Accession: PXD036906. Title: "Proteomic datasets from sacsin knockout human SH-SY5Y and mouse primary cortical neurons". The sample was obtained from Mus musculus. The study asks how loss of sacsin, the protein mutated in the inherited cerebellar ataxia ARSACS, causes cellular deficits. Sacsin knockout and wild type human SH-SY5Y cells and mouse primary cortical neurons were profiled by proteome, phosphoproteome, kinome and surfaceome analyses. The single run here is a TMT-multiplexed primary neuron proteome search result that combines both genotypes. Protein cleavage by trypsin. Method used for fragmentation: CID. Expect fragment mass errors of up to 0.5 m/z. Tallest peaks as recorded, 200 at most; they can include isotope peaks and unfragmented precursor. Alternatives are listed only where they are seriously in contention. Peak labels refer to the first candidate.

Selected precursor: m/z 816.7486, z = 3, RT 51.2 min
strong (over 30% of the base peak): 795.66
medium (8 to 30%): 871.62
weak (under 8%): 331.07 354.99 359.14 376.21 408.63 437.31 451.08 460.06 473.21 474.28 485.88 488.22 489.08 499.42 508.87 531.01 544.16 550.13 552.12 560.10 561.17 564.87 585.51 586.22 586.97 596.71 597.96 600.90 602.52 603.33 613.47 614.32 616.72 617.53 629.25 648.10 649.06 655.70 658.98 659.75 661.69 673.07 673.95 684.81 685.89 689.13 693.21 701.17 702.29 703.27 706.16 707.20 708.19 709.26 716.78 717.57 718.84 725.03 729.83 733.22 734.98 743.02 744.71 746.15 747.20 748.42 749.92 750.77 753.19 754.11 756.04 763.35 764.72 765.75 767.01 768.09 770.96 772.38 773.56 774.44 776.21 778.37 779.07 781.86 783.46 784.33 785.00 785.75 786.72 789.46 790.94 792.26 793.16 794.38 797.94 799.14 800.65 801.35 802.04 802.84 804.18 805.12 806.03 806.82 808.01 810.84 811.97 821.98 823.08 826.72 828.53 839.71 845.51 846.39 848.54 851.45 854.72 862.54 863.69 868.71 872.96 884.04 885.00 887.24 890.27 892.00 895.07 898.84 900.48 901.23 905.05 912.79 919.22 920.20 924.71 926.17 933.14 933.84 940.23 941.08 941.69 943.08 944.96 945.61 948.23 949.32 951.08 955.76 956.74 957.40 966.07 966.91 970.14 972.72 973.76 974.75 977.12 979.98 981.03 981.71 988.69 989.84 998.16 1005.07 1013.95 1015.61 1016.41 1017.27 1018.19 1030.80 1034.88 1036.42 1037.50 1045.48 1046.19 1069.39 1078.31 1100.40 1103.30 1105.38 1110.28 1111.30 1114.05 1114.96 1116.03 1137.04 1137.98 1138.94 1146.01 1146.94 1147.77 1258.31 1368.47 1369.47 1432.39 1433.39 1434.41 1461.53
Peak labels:
ion	m/z
y2	473.21
y2+i	474.28
y7(2+)	508.87
y4	707.20
y4+i	708.19
b13(2+)	871.62
b15(2+)	988.69
Leading candidate: [+229.1629]-EEC[+57.0215]PRPM[+15.9949]SISPPDFSPK[+229.1629] (0.90)
Mods: a TMT 6/10/11-plex tag on the N-terminus, carbamidomethylation on C3, oxidation on M7 and a TMT 6/10/11-plex tag on K17; Chemical formula: C101[13C]8H172N24[15N]2O33S2; Theoretical neutral mass: 2447.2231 Da; Share of listed intensity explained: 13%; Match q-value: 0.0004; Taxon: Mus musculus; Order taken from the database: E1-S10, P11-D13, F14-S15, P16-K17